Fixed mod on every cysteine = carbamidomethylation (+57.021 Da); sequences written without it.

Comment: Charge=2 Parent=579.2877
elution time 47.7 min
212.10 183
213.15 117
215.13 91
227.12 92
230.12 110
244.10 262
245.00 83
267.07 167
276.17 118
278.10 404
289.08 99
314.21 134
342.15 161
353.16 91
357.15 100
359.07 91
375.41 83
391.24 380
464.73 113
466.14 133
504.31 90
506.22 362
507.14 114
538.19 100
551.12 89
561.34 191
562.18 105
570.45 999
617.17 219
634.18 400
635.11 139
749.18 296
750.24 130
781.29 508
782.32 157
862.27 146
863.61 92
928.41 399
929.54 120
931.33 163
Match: QTFFQDIMK
ID confidence: high, 99%
Lower-ranked matches: none close
Formula: C53H80N12O15S; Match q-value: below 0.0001; Taxon: Bacillus subtilis; Measured neutral mass: 1156.561 Da; Order not shown by the fragments: Q1-T2, M8-K9
Fragment annotation: 278.10 [y2], 391.24 [y3], 506.22 [y4], 634.18 [y5], 781.29 [y6], 928.41 [y7], 464.73 [y7++], 230.12 [b2], 212.10 [b2-H2O], 359.07 [b3-H2O], 862.27 [b7-H2O], 570.45 [p-H2O++], 635.11 [y5 isotope], 782.32 [y6 isotope], 929.54 [y7 isotope]

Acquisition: Species of origin: Bacillus subtilis subsp. subtilis NCIB 3610 = ATCC 6051 = DSM 10. Sample details: strain: NCIB 3610; material: pellicle biofilm cells; time: 28 h. The peptides come from proteins digested with trypsin. Note that fragmentation was by HCD. MS2 resolution: low (0.5 m/z tolerance).